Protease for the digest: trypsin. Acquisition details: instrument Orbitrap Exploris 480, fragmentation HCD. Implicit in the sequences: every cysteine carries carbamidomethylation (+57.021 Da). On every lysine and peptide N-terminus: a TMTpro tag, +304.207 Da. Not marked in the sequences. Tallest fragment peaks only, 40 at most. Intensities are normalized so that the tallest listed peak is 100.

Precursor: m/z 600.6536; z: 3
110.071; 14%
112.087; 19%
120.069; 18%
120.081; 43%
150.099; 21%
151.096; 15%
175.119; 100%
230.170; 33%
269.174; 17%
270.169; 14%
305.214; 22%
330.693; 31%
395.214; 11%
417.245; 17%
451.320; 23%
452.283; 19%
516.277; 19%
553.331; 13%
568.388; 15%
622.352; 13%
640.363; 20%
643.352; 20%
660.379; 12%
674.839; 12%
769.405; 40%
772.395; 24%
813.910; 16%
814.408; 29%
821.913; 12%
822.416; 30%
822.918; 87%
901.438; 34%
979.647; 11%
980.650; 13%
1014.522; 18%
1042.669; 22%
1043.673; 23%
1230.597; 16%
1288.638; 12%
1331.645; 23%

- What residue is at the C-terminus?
  Arginine, R.

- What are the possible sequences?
  1. FTSELEESRLER	99%

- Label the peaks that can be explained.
  112.087 (R-NH3 immonium) | 120.081 (F immonium) | 175.119 (y1) | 305.214 (tag ion) | 330.693 (y5^2) | 395.214 (y6^2) | 417.245 (y3) | 452.283 (b1) | 516.277 (y8^2) | 553.331 (b2) | 622.352 (b3-H2O) | 640.363 (b3) | 643.352 (y5-NH3) | 660.379 (y5) | 674.839 (y11^2) | 769.405 (b4) | 772.395 (y6-NH3) | 901.438 (y7-NH3) | 1014.522 (y8-NH3) | 1230.597 (y10-NH3) | 1331.645 (y11-NH3)

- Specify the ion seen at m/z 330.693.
  What appears at m/z 330.693 is y5^2, namely the last 5 residues (SRLER), charge 2+.